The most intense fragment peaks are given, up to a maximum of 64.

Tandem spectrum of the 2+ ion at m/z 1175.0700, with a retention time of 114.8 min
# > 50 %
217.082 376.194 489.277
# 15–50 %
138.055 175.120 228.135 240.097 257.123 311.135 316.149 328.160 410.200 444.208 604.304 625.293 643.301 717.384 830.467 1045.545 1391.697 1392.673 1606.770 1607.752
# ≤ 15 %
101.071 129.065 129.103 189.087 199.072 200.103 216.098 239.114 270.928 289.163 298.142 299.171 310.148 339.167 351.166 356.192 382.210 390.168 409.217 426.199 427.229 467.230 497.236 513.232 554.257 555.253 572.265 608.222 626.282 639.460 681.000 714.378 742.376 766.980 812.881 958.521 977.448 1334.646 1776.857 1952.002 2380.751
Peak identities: 101.071 is imm. Q, 175.120 is y1, 189.087 is a2, 199.072 is b2-H2O, 200.103 is int QA, 216.098 is int SQ, 217.082 is b2, 228.135 is int VQ, 257.123 is int QQ, 289.163 is y2, 298.142 is b3-H2O, 299.171 is int QAV, 316.149 is b3, 328.160 is int QQA, 356.192 is int VQQ, 376.194 is y3, 426.199 is b4-H2O, 427.229 is int VQQA, 444.208 is b4, 489.277 is y4, 554.257 is b5-H2O, 572.265 is b5, 604.304 is y5, 625.293 is b6-H2O, 626.282 is b6-NH3, 643.301 is b6, 714.378 is a7, 717.384 is y6, 742.376 is b7, 830.467 is y7, 958.521 is y8, 1045.545 is y9, 1334.646 is y12, 1391.697 is y13, 1606.770 is y15, 1776.857 is y17
Proposed peptide: SEVQQAVSQGSSDSQILDLSNR at M+1 (confidence 90%)
Modified residues: none; Molecular formula: C94H158N30O40; Calculated monoisotopic mass: 2347.1252 Da; Source protein: Poly [ADP-ribose] polymerase 1 (PARP1, P09874); Organism: Homo sapiens; Observed mass: 2348.125 Da (M+1 peak); Order not fixed by the main ion series: S1-E2, S8-Q9, S11-D13

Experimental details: Sample species: Homo sapiens. Sample details: material: peripheral blood mononuclear cells; treatment: inflammatory stimulation plus dexamethasone; extract: nuclear proteins; method: Q Exactive LC-MS/MS. Fragmentation by HCD.